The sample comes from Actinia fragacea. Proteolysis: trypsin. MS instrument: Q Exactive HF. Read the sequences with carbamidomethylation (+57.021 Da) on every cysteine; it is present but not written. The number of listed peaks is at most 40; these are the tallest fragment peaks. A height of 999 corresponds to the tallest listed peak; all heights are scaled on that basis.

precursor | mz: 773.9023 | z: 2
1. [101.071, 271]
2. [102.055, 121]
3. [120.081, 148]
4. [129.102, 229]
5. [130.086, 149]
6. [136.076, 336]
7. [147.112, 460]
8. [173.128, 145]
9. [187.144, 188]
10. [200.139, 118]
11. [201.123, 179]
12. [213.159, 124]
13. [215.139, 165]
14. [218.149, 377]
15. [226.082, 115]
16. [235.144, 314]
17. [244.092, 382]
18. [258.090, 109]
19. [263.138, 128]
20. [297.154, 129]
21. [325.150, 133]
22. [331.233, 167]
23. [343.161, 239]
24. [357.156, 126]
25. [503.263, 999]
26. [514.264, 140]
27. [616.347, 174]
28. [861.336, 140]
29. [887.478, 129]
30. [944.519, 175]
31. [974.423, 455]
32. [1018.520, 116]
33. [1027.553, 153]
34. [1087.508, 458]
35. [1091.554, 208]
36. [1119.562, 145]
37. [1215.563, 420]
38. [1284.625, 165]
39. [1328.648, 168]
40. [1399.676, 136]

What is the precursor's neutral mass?
M = (m/z − 1.00728) × 2 = 1545.790 Da.

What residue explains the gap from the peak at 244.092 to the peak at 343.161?
The gap is 99.069, which matches valine (V), residue mass 99.068.

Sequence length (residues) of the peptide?
13 residues.

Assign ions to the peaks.
503.26  y4
147.11  y1
244.09  b2
343.16  b3
129.10  y1-H2O
1091.55  y9
944.52  y8
616.35  y5
1027.55  y9-CH4SO
130.09  y1-NH3
325.15  b3-H2O
357.16  internal-PCV
102.06  a1
226.08  b2-H2O

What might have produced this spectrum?
1. ENVLM[+15.9949]TNILPCVK (confidence 99%)